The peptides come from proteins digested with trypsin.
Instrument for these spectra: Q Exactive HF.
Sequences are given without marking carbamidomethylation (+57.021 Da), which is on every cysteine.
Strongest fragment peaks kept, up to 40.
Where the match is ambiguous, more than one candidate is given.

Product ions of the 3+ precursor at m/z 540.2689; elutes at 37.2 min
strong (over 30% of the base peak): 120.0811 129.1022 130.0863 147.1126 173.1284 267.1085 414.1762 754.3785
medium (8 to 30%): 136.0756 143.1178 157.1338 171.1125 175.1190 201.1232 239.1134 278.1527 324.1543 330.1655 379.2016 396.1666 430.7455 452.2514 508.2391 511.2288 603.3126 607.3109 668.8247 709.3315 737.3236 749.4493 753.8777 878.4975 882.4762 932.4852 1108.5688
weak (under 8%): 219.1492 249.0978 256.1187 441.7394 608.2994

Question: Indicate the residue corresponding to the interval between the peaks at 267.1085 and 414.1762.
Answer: Measured gap 147.0677 versus residue mass 147.0684: a match to phenylalanine (F).

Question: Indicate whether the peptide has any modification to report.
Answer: Modifications to report: none.

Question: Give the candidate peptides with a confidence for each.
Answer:
1. HEFPPEKFVETMK, probability 99%

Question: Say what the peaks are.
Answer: 120.0811 (imm. F), 129.1022 (y1-18), 130.0863 (y1-17), 147.1126 (y1), 239.1134 (a2), 249.0978 (b2-18), 256.1187 (b4^2), 267.1085 (b2), 278.1527 (y2), 324.1543 (int(PPE)), 330.1655 (int(VET)), 379.2016 (y3), 396.1666 (b3-18), 414.1762 (b3), 441.7394 (y7^2), 452.2514 (int(PPEK)), 508.2391 (y4), 511.2288 (b4), 603.3126 (y10^2), 607.3109 (y5), 709.3315 (a6), 737.3236 (b6), 754.3785 (y6), 882.4762 (y7), 1108.5688 (y9)

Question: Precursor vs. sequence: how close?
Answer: The calculated m/z is 540.2693, so the error is -0.8 ppm.

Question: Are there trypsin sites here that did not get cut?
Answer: The number of missed sites is 1: after K7.

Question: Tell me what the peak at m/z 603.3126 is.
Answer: Peak m/z 603.3126 -> y10^2: the last 10 residues (PPEKFVETMK), charge 2+.